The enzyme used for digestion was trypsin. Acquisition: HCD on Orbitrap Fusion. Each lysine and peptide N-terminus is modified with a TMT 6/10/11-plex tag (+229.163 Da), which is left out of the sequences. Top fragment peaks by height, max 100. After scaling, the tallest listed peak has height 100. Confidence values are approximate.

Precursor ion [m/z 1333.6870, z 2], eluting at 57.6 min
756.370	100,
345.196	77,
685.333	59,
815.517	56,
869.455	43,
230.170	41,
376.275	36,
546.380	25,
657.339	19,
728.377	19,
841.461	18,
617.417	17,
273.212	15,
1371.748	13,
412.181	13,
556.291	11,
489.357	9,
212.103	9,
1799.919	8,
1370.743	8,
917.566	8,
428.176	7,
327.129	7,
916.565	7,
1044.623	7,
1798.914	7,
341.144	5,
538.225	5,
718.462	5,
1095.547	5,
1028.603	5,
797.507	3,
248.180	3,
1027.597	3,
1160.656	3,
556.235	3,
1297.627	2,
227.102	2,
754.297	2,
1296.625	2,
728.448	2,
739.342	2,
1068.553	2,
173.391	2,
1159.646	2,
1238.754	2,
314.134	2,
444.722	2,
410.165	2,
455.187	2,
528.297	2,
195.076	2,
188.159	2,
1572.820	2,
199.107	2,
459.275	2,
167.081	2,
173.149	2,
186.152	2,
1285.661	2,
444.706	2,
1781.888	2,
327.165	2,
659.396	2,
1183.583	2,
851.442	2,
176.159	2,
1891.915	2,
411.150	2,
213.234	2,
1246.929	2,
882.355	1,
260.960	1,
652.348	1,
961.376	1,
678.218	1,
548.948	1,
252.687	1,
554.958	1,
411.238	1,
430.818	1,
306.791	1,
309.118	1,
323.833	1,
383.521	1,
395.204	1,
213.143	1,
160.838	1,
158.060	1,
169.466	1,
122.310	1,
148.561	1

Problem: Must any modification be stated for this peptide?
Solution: No, none.

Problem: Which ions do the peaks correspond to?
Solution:
TP internal	199.11
PN internal	212.10
PE internal	227.10
tag ion	230.17
PES internal	314.13
PND internal	327.13
QTP internal	327.17
PNE internal	341.14
b1	345.20
y1	376.28
PNEA internal	412.18
PESN internal	428.18
PNDQ internal	455.19
y2	489.36
a3	528.30
y3	546.38
PNDQT internal	556.24
b3	556.29
y4	617.42
a4	657.34
b4	685.33
y5	718.46
a5	728.38
b5-NH3	739.34
b5	756.37
y6-H2O	797.51
y6	815.52
a6	841.46
b6-H2O	851.44
b6	869.46
y7	916.57
y7 iso1	917.57
y8-NH3	1027.60
y8	1044.62
b8	1095.55
y9	1159.65
y9 iso1	1160.66
b10	1296.63
b10 iso1	1297.63
y11	1370.74
y11 iso1	1371.75

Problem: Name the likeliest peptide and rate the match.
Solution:
  DPNEAIPESNPNDQTPTAGLK, 99%

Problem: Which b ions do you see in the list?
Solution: b1, b3, b4, b5, b6, b8 and b10.

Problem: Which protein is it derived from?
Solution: BcDNA.GH08860 (Tps1, Q9Y119), residues 74 to 94.

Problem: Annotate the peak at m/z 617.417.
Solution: The ion y4 accounts for m/z 617.417: the last 4 residues (AGLK), charge 1+.